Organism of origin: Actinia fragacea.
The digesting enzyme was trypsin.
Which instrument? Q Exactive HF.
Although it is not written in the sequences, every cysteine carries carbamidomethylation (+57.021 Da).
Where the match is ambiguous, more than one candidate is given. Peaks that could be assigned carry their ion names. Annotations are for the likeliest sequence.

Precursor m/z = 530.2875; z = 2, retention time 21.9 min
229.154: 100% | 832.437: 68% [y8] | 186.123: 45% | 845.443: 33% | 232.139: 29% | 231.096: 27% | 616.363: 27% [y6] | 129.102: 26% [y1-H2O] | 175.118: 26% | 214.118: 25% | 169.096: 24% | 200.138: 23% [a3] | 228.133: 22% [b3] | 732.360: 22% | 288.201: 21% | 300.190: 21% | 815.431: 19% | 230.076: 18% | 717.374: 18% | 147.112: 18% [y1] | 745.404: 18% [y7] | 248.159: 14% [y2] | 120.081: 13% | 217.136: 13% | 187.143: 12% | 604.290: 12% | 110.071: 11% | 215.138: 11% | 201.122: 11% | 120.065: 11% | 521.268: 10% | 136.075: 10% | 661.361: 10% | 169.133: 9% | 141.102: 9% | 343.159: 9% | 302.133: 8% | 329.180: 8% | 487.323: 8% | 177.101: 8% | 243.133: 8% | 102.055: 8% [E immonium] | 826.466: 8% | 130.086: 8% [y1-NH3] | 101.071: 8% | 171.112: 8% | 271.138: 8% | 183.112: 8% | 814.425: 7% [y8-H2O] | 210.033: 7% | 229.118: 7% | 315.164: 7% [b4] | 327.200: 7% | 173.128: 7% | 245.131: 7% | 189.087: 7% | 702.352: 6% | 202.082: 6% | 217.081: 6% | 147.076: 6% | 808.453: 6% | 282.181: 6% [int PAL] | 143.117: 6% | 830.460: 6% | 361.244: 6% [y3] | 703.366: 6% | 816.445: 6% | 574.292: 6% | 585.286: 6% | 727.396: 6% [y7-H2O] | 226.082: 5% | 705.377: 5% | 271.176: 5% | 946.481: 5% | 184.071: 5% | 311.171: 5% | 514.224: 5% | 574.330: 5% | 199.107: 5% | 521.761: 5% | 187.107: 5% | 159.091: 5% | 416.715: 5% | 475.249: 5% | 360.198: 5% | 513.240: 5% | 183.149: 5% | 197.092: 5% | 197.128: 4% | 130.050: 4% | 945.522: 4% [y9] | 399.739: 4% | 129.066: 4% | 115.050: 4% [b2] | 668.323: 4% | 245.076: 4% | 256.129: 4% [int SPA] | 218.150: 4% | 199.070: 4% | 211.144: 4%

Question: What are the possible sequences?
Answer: GGISESPALTK
Chance of being right: 99%
Runners-up: none

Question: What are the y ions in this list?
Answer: y1, y2, y3, y6, y7, y8 and y9.

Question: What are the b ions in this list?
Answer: b2, b3 and b4.

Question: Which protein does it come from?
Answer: Uncharacterized protein LOC116294560 (LOC116294560, A0A6P8HR39, Actinia tenebrosa), residues 86 to 96.

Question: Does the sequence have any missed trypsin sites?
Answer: None present.